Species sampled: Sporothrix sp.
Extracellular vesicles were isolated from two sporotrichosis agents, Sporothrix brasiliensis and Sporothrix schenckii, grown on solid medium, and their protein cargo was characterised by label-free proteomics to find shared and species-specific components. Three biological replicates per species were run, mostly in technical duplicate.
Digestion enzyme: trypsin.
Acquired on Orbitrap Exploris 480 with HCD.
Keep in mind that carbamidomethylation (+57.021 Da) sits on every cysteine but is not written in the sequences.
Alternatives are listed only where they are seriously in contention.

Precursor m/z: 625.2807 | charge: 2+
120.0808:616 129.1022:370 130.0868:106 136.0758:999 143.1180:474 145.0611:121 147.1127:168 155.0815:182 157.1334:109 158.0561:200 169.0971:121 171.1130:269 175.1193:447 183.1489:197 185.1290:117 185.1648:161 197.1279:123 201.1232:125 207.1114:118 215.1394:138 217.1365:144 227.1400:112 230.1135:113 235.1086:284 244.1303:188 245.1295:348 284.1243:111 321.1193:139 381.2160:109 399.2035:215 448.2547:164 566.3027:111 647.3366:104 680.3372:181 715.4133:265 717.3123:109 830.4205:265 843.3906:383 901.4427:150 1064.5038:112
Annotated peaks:
- immonium F, 120.0808
- immonium Y, 136.0758
- b2, 145.0611
- y1, 175.1193
- y5, 680.3372
Ranked matches:
- SGDFYNLYDR: 0.99
Chemical formula: C56H76N14O19
Calculated monoisotopic mass: 1248.5411 Da
Backbone bonds with an ion: 3 of 9
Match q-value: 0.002
Observed mass: 1248.547 Da